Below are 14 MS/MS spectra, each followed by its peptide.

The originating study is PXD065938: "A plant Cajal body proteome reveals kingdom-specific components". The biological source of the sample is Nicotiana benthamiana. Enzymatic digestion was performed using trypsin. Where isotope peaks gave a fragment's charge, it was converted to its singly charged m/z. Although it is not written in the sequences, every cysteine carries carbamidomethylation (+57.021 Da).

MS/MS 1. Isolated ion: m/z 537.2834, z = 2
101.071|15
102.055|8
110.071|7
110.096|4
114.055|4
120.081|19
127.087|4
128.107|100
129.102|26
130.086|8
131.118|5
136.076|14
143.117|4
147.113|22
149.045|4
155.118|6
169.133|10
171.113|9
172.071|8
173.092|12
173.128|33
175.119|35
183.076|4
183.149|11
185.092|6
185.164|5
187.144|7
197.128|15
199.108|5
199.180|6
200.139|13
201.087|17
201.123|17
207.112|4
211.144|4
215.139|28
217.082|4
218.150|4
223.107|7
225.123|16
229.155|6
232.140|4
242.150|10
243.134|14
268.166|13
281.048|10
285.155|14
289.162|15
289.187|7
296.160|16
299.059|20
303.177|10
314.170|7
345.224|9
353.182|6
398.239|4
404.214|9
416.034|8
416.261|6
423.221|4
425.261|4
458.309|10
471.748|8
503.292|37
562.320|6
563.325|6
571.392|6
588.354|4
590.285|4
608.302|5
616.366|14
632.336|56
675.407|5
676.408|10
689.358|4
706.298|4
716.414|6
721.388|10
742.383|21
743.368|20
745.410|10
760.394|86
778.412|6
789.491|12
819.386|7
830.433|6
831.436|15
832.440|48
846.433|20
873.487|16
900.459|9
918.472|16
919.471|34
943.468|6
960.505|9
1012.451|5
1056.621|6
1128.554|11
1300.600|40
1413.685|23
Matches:
#1 [Acetyl]-ASLQESLQR (prob. 0.99)
Error: +0.9 ppm
Marked peaks:
- 175.119: y1
- 303.177: y2
- 416.261: y3
- 503.292: y4
- 632.336: y5
- 760.394: y6
- 960.505: y8
- 114.055: b1
- 201.087: b2
- 314.170: b3
- 742.383: y6-H2O
- 743.368: y6-NH3
- 471.748: y8-H2O 2+
- 183.076: b2-H2O
- 296.160: b3-H2O
- 173.092: a2
- 101.071: imm. Q
- 102.055: imm. E

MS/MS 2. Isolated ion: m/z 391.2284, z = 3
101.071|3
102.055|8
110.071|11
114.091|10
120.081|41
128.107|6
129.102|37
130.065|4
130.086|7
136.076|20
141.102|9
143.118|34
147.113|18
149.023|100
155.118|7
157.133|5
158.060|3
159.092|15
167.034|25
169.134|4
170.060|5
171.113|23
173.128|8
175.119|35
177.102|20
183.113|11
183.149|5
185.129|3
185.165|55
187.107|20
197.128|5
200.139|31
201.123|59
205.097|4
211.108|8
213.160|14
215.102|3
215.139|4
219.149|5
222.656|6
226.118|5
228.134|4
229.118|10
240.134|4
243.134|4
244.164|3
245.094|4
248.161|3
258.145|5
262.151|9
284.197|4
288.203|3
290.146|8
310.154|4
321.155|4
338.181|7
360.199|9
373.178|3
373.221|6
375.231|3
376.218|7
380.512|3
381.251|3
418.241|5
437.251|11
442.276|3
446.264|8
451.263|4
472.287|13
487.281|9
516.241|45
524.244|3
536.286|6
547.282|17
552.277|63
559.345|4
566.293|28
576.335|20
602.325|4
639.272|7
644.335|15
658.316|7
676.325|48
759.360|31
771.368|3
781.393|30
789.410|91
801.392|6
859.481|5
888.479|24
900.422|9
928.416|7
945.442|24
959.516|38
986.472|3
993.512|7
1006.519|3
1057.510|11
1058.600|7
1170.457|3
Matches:
#1 LVAVIEEKDR (prob. 0.99)
Error: +2.2 ppm; Source protein: Spindle assembly checkpoint component mad1 isoform X1 (LOC104238547, A0A1U7XK23)
Marked peaks:
- 175.119: y1
- 290.146: y2
- 418.241: y3
- 547.282: y4
- 676.325: y5
- 789.410: y6
- 888.479: y7
- 959.516: y8
- 213.160: b2
- 284.197: b3
- 658.316: y5-H2O
- 185.165: a2
- 102.055: imm. E

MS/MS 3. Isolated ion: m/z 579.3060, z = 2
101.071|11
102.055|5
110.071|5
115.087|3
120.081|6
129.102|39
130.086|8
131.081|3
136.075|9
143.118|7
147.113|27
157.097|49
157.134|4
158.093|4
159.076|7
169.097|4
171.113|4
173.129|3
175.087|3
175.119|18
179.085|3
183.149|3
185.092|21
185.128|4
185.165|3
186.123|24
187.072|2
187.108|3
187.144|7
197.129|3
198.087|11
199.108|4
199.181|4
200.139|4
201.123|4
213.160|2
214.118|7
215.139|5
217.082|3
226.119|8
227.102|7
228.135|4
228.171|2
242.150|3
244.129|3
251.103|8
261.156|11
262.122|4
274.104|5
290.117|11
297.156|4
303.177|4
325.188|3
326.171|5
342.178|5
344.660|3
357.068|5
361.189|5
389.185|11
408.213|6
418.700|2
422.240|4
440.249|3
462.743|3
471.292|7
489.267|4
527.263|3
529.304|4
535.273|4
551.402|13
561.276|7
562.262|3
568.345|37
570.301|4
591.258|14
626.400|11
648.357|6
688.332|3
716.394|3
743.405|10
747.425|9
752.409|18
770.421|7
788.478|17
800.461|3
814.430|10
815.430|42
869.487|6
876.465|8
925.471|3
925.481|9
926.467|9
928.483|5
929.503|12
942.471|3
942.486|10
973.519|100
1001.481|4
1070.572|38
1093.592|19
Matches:
#1 SPPEVLTASEK (prob. 0.99)
Error: -0.1 ppm
Marked peaks:
- 147.113: y1
- 535.273: y5
- 648.357: y6
- 747.425: y7
- 876.465: y8
- 973.519: y9
- 1070.572: y10
- 185.092: b2
- 129.102: y1-H2O
- 130.086: y1-NH3
- 157.097: a2
- 570.301: parent-H2O 2+
- 326.171: internal-PEV
- 102.055: imm. E

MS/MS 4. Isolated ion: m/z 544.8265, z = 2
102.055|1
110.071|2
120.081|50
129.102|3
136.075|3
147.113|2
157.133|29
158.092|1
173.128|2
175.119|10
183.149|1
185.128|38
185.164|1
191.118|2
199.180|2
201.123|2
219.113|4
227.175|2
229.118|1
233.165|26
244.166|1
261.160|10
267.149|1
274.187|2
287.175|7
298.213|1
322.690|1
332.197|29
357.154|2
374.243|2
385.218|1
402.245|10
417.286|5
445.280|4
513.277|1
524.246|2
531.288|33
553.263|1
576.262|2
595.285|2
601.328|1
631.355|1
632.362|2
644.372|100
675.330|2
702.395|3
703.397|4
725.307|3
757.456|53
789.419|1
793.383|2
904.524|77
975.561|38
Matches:
#1 IAFILEQVR (prob. 0.99)
Error: -0.5 ppm
Marked peaks:
- 175.119: y1
- 274.187: y2
- 402.245: y3
- 531.288: y4
- 644.372: y5
- 322.690: y5 2+
- 757.456: y6
- 904.524: y7
- 975.561: y8
- 185.128: b2
- 332.197: b3
- 445.280: b4
- 158.092: y1-NH3
- 385.218: y3-NH3
- 513.277: y4-H2O
- 157.133: a2
- 417.286: a4
- 191.118: internal-AF-CO
- 199.180: internal-IL-CO
- 219.113: internal-AF
- 227.175: internal-IL
- 233.165: internal-FI-CO
- 261.160: internal-FI
- 374.243: internal-FIL
- 102.055: imm. E
- 120.081: imm. F

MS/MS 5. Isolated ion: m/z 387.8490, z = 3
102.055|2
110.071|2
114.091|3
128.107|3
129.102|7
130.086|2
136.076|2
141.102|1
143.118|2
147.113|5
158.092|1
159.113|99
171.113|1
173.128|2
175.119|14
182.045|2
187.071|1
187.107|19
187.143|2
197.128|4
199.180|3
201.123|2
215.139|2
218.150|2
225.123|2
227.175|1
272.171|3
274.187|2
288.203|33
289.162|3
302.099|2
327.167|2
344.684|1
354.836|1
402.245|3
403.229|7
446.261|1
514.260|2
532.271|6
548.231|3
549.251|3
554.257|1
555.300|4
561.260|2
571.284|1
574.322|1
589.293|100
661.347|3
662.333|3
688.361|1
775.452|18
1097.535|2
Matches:
#1 DM[Oxidation]GSSIGSHVR (prob. 0.90)
Error: +0.6 ppm
Marked peaks:
- 175.119: y1
- 274.187: y2
- 555.300: y5
- 158.092: y1-NH3
- 110.071: imm. H

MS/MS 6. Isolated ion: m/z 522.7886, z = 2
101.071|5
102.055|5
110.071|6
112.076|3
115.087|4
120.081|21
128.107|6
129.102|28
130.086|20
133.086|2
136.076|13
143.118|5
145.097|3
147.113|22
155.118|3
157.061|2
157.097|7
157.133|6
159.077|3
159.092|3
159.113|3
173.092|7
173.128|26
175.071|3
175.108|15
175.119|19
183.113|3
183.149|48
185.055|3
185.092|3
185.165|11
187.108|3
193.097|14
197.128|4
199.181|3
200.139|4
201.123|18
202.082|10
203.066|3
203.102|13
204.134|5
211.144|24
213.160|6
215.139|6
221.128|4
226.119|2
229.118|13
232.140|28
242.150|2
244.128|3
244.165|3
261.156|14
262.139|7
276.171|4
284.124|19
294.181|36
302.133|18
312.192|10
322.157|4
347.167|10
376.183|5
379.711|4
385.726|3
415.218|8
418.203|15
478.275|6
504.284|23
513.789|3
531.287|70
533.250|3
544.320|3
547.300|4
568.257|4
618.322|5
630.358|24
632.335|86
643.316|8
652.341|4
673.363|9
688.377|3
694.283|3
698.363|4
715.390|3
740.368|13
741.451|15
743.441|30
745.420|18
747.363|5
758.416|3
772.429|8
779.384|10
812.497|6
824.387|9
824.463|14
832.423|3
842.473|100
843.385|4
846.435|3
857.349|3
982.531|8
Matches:
#1 DSVIVPGTTR (prob. 0.99)
Error: +1.5 ppm
Marked peaks:
- 175.119: y1
- 531.287: y5
- 630.358: y6
- 743.441: y7
- 203.066: b2
- 302.133: b3
- 415.218: b4
- 185.055: b2-H2O
- 284.124: b3-H2O
- 175.071: a2

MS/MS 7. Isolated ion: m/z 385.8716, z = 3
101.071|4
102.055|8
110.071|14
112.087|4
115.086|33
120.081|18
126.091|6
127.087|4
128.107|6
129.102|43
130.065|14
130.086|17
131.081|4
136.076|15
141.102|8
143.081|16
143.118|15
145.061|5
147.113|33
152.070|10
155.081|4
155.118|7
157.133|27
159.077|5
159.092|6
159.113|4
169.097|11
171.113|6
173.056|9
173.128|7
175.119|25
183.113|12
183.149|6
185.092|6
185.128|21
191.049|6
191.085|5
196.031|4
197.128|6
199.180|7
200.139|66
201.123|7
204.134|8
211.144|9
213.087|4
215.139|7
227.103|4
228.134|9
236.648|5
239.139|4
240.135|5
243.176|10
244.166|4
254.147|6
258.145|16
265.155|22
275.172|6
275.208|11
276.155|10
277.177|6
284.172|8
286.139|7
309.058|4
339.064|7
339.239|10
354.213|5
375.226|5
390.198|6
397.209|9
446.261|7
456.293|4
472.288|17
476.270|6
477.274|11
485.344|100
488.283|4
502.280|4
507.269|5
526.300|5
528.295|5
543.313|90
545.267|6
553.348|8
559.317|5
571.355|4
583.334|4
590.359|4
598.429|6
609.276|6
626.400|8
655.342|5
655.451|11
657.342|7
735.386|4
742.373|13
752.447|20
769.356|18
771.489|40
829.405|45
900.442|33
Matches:
#1 AALASSEIEHK (prob. 0.99)
Error: -0.2 ppm
Marked peaks:
- 147.113: y1
- 284.172: y2
- 526.300: y4
- 655.342: y5
- 742.373: y6
- 829.405: y7
- 900.442: y8
- 507.269: y9 2+
- 143.081: b2
- 129.102: y1-H2O
- 130.086: y1-NH3
- 115.086: a2
- 102.055: imm. E
- 110.071: imm. H

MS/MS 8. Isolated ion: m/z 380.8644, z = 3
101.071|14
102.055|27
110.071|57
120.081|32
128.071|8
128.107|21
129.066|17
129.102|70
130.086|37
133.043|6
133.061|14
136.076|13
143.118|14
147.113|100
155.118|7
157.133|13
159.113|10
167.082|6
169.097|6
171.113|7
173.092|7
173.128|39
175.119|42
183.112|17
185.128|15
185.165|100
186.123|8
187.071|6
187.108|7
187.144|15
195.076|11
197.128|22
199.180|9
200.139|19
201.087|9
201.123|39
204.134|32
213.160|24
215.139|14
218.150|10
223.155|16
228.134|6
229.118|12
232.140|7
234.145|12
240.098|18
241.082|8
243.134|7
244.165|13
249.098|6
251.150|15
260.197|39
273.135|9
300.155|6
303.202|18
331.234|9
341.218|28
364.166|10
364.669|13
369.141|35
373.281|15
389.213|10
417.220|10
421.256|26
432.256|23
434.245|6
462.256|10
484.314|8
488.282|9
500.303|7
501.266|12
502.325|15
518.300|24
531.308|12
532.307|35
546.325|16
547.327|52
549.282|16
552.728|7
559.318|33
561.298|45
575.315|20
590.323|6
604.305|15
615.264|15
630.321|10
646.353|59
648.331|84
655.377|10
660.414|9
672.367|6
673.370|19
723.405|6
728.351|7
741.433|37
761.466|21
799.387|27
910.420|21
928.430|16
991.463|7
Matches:
#1 LVEAINHCGK (prob. 0.99)
Error: -3.8 ppm
Marked peaks:
- 147.113: y1
- 204.134: y2
- 364.166: y3
- 615.264: y5
- 728.351: y6
- 799.387: y7
- 928.430: y8
- 213.160: b2
- 389.213: b7 2+
- 129.102: y1-H2O
- 130.086: y1-NH3
- 186.123: y2-H2O
- 187.108: y2-NH3
- 910.420: y8-H2O
- 185.165: a2
- 300.155: internal-VEA
- 102.055: imm. E
- 110.071: imm. H
- 133.043: imm. C(cam)

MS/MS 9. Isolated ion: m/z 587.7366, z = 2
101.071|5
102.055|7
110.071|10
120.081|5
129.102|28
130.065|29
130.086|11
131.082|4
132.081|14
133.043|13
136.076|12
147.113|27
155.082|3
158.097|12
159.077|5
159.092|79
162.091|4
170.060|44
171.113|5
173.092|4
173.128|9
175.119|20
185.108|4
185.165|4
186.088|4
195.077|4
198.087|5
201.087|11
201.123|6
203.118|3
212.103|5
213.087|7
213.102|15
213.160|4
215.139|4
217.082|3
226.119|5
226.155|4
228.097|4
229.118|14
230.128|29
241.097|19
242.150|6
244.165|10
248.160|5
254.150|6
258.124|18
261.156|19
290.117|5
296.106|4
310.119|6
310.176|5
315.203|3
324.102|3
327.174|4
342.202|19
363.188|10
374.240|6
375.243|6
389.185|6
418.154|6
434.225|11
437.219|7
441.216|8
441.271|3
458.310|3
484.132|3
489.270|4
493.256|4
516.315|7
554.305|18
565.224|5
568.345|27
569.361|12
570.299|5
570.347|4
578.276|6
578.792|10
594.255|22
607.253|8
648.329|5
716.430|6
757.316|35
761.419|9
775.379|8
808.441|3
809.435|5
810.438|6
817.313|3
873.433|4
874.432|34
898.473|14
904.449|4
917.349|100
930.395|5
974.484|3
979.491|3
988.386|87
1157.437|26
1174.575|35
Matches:
#1 WACYCASEK (prob. 0.99)
Error: +0.3 ppm
Marked peaks:
- 147.113: y1
- 363.188: y3
- 434.225: y4
- 594.255: y5
- 757.316: y6
- 917.349: y7
- 988.386: y8
- 258.124: b2
- 418.154: b3
- 129.102: y1-H2O
- 130.086: y1-NH3
- 230.128: a2
- 484.132: internal-CYC
- 102.055: imm. E
- 133.043: imm. C(cam)
- 136.076: imm. Y
- 159.092: imm. W

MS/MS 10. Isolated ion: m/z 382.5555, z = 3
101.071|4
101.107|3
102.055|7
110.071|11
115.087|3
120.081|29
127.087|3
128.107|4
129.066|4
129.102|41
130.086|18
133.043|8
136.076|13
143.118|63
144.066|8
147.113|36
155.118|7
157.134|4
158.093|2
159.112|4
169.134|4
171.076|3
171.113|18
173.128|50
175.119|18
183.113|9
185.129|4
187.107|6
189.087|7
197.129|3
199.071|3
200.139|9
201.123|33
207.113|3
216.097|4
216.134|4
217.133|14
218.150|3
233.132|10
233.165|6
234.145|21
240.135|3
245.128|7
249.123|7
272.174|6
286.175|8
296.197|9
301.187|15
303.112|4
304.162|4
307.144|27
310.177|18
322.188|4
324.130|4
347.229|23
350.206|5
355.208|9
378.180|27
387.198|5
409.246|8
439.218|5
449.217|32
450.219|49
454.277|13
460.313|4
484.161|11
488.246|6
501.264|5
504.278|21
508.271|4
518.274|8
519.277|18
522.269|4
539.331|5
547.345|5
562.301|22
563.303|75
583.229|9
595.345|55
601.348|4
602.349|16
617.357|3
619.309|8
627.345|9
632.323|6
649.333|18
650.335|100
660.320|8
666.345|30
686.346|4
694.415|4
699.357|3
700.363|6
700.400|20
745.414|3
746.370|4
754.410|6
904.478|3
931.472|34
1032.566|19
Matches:
#1 IKNENSLLSK (prob. 0.90)
Error: -0.5 ppm
Marked peaks:
- 147.113: y1
- 234.145: y2
- 347.229: y3
- 460.313: y4
- 547.345: y5
- 904.478: y8
- 1032.566: y9
- 686.346: b6
- 129.102: y1-H2O
- 130.086: y1-NH3
- 216.134: y2-H2O
- 508.271: y9-NH3 2+
- 101.107: imm. K
- 102.055: imm. E

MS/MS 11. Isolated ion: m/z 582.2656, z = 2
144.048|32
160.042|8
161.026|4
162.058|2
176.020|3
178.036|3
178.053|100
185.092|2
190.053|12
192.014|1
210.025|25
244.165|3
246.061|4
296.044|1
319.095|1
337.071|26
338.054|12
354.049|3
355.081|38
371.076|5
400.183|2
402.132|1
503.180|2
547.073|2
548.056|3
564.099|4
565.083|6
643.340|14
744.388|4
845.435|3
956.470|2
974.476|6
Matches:
#1 [Acetyl]-M[Oxidation]ETTPSSQPK (prob. 0.90)
Error: -0.8 ppm
Marked peaks:
- 244.165: y2
- 643.340: y6
- 744.388: y7
- 845.435: y8
- 974.476: y9
- 190.053: b1
- 319.095: b2
- 956.470: y9-H2O
- 402.132: b3-H2O
- 503.180: b4-H2O
- 162.058: a1

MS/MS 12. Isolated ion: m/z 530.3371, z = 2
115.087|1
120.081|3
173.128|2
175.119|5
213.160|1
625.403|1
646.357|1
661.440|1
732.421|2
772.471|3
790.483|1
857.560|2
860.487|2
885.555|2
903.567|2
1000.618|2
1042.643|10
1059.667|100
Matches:
#1 RLELLFLR (prob. 0.90)
Error: -0.4 ppm
Marked peaks:
- 175.119: y1
- 661.440: y5
- 790.483: y6
- 903.567: y7
- 625.403: b5
- 772.471: b6
- 885.555: b7
- 857.560: a7
- 1059.667: parent
- 120.081: imm. F

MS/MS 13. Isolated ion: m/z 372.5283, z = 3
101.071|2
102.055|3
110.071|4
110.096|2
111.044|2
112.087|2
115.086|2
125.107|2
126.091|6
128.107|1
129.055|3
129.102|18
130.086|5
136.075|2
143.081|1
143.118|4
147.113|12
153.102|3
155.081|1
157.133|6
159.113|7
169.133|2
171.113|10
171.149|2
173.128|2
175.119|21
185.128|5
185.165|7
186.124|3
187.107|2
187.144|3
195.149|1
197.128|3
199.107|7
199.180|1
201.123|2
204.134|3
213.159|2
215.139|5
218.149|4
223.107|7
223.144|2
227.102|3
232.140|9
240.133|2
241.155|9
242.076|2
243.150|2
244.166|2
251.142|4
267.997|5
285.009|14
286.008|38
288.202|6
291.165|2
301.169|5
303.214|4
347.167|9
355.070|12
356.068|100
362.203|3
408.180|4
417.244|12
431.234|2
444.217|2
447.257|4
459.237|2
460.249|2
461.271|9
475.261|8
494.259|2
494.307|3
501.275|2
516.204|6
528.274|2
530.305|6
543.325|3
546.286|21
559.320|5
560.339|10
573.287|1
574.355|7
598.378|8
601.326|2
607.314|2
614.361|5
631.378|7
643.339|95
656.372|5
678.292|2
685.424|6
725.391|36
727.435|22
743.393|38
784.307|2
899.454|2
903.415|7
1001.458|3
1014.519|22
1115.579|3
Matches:
#1 TPEDQKLER (prob. 0.90)
Error: +1.1 ppm
Marked peaks:
- 175.119: y1
- 417.244: y3
- 459.237: y7 2+
- 1014.519: y8
- 199.107: b2
- 656.372: y5-NH3
- 899.454: y7-H2O
- 171.113: a2
- 101.071: imm. Q
- 102.055: imm. E
- 112.087: imm. R-NH3

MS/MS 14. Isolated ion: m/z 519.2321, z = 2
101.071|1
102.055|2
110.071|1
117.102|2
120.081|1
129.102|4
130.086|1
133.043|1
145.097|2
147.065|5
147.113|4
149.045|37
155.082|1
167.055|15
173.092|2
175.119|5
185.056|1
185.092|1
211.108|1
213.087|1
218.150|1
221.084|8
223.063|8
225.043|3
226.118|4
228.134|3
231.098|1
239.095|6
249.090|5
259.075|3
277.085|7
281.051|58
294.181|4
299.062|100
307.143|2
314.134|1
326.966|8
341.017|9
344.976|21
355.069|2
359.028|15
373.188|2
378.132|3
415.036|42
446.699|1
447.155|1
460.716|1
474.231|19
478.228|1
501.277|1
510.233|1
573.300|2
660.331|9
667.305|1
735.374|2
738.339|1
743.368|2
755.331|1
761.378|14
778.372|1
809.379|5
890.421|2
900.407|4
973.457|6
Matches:
#1 M[Oxidation]ETSVPSDR (prob. 0.99)
Error: +0.1 ppm
Marked peaks:
- 175.119: y1
- 474.231: y4
- 573.300: y5
- 660.331: y6
- 761.378: y7
- 890.421: y8
- 277.085: b2
- 378.132: b3
- 743.368: y7-H2O
- 213.087: b2-CH4SO
- 259.075: b2-H2O
- 314.134: b3-CH4SO
- 447.155: b4-H2O
- 249.090: a2
- 102.055: imm. E